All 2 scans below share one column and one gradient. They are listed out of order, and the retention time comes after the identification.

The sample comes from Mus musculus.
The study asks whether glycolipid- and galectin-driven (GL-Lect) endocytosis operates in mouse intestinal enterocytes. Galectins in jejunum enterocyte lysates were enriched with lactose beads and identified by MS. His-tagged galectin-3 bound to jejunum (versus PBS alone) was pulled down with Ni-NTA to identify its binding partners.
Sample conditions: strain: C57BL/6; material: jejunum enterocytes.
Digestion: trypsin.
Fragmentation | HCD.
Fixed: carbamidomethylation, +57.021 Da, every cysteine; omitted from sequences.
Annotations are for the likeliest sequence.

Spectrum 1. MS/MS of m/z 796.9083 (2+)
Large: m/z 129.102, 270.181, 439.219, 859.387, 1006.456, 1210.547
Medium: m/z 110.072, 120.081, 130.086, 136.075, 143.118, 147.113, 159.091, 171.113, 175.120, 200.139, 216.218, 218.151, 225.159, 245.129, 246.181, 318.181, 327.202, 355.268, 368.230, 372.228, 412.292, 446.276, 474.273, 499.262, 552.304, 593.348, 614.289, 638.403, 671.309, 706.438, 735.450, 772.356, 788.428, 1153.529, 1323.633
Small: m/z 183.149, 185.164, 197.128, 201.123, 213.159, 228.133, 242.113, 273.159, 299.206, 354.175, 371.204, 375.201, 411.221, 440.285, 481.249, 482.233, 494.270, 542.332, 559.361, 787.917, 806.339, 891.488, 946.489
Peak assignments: 147.113 y1 +K; 218.151 y2 +A; 371.204 y3 +H(+15.99); 499.262 y4 +Q; 614.289 y5 +D; 671.309 y6 +G; 772.356 y7 +T; 859.387 y8 +S; 1006.456 y9 +F; 1153.529 y10 +F; 1210.547 y11 +G; 1323.633 y12 +L; 171.113 b2 +LG; 270.181 b3 +V; 440.285 b5 +LG; 129.102 y1-H2O; 130.086 y1-NH3; 200.139 y2-H2O; 201.123 y2-NH3; 354.175 y3-NH3; 481.249 y4-H2O; 482.233 y4-NH3; 143.118 a2; 412.292 a5; 185.164 VL-CO internal; 213.159 VL internal; 318.181 LGF internal; 327.202 GVLG internal; 110.072 imm. H; 120.081 imm. F
Top candidate: LGVLGFFSTGDQH(+15.99)AK (very likely, 90%)
Retention time: 80.8 min

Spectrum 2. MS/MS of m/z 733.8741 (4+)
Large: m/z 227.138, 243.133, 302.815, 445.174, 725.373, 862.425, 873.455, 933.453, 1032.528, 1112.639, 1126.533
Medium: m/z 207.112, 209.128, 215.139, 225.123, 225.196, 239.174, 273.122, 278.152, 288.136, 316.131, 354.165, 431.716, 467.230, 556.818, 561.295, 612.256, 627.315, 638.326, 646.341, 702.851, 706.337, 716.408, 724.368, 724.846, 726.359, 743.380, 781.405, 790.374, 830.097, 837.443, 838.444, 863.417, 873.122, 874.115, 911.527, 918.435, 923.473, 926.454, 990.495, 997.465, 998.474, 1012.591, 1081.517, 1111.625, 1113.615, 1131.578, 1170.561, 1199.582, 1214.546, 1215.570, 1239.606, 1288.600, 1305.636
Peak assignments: 278.152 y2 +MK; 638.326 y6; 725.373 y7 +S; 862.425 y8 +H; 431.716 y8²⁺; 933.453 y9 +A; 467.230 y9²⁺; 1032.528 y10 +V; 1131.578 y11 +V; 1305.636 y13 +SS; 724.368 y21³⁺; 743.380 y22³⁺ +G; 830.097 y24³⁺ +FL; 873.122 y25³⁺ +E; 926.454 y26³⁺ +C; 316.131 b2 +(+42.01)-IC; 445.174 b3 +E; 918.435 b7; 1288.600 y13-NH3; 997.465 b8-H2O; 998.474 b8-NH3; 288.136 a2; 873.455 y25³⁺ isotope
Top candidate: (+42.01)-ICEFLGRPLGEEALSSVVAHSAFAAMK (very likely, 85%); else other (long shot, 15%)
Retention time: 98.3 min